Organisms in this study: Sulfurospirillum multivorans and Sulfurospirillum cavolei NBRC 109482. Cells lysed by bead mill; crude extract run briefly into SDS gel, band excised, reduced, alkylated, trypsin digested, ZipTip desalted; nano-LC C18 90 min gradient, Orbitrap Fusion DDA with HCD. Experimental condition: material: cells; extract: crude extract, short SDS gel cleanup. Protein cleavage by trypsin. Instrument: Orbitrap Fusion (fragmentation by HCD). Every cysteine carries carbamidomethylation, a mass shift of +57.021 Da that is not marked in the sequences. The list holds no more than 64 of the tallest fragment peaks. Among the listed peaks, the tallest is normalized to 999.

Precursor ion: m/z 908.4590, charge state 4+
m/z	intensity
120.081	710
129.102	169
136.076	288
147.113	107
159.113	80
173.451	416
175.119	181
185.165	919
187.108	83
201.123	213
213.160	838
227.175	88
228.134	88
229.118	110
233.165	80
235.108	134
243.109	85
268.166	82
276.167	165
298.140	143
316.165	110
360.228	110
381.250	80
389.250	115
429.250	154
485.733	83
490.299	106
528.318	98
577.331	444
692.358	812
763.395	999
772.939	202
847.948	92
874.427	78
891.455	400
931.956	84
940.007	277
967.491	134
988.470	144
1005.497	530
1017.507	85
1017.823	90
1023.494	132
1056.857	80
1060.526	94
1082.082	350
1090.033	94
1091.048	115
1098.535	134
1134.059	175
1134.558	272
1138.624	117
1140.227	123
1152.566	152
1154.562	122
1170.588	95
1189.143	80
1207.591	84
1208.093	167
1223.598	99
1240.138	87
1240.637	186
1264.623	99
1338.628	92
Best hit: VLFSVQDSGIGIHHDKIEGIFDAFNQADSTITR
Confidence in the match: firm, 99%
Runners-up: none found
PTMs: none | Chemical formula: C161H248N44O52 | Theoretical neutral mass: 3629.8114 Da | Bond coverage: 16 of 32 | Protein: histidine kinase (SMUL_0766, A0AA86AJT9) | Residues: 542-574 | Neutral mass: 3629.807 Da | Residues the ladder does not order: V1-L2, S4-G11, H13-F21
Ions assigned: 763.395 = y7, 185.165 = a2, 213.160 = b2, 692.358 = y6, 120.081 = imm F, 1005.497 = y9, 577.331 = y5, 891.455 = y8, 1134.558 = y10-H2O, 1240.637 = b23(2+) 13C, 175.119 = y1, 1208.093 = y21(2+), 276.167 = y2, 429.250 = b4-H2O, 1152.566 = y10, 988.470 = y9-NH3, 235.108 = int(FS), 1140.227 = y31(3+), 389.250 = y3, 360.228 = b3, 490.299 = y4, 1223.598 = y11, 1264.623 = y22(2+), 528.318 = b5-H2O, 1338.628 = y12, 228.134 = int(VQ), 1240.138 = b23(2+), 243.109 = int(NQ), 187.108 = int(SV), 159.113 = int(SV-CO), 874.427 = y8-NH3